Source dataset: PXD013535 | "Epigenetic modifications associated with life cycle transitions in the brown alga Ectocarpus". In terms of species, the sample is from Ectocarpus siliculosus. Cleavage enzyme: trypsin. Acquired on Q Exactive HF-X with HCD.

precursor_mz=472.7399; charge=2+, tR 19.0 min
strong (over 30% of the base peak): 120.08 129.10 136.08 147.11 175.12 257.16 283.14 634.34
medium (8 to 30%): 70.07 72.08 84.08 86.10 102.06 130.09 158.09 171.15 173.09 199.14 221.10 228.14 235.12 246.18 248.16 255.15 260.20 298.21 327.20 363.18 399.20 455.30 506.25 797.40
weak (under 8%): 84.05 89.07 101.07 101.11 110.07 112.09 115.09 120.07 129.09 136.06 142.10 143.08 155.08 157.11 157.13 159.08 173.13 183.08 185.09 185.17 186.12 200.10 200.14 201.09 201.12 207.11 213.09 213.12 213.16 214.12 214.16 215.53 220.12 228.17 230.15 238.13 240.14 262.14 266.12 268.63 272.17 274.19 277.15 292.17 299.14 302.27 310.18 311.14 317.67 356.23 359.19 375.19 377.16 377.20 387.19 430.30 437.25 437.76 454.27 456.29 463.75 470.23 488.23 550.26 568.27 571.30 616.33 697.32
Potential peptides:
  FYKEETK, 0.99
Mass error: +0.2 ppm
Intensity explained: 44%
Cleavages seen: 6 of 6
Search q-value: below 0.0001
From protein: Phosphoglycerate kinase (PGK, D8LEV5)
Measured neutral mass: 943.465 Da
Annotated peaks: 84.05 [Imm-E-H2O]; 84.08 [Imm-K-NH3]; 101.11 [Imm-K]; 102.06 [Imm-E]; 120.08 [Imm-F]; 129.10 [y1-H2O]; 130.09 [y1-NH3]; 136.08 [Imm-Y]; 147.11 [y1]; 230.15 [y2-H2O]; 248.16 [y2]; 283.14 [a2]; 311.14 [b2]; 317.67 [y5(2+)]; 359.19 [y3-H2O]; 377.20 [y3]; 387.19 [KEE internal]; 399.20 [y6(2+)]; 488.23 [y4-H2O]; 506.25 [y4]; 550.26 [b4-H2O]; 568.27 [b4]; 616.33 [y5-H2O]; 634.34 [y5]; 697.32 [b5]; 797.40 [y6]